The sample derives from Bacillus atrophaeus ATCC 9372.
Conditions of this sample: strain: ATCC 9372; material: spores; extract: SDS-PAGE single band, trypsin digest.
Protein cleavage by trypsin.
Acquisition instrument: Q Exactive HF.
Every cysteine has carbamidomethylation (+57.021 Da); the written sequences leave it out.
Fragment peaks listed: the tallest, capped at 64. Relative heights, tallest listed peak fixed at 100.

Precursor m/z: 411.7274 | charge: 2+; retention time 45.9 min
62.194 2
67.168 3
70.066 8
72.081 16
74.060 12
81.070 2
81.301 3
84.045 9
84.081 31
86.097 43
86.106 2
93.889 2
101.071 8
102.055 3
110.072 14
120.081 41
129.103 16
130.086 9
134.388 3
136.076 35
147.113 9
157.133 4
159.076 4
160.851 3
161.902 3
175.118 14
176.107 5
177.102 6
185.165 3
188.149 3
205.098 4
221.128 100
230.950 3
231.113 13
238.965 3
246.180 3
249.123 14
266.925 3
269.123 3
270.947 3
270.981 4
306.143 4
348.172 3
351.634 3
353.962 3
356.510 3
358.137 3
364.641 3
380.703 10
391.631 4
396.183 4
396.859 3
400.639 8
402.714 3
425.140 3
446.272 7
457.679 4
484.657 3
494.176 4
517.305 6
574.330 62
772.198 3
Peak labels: 175.118 -> y1+ +R, 446.272 -> y4+ +GTL, 517.305 -> y5+ +A, 574.330 -> y6+ +G, 249.123 -> b2+ +TF, 306.143 -> b3+ +G, 231.113 -> b2-H2O+, 74.060 -> a1+, 221.128 -> a2+, 402.714 -> parent-H2O++, 159.076 -> internal-GT, 177.102 -> internal-FG-CO, 205.098 -> internal-FG, 86.097 -> Imm-L/I, 120.081 -> Imm-F
Putative peptide: TFGAGTLR, probability 0.98
Modified residues: none; Error: +0.8 ppm; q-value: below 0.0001; Protein: Dipeptide ABC transporter permease (BATR1942_04155, A0ABN3Z6Z0); Protein's organism: Bacillus atrophaeus; Neutral mass: 821.440 Da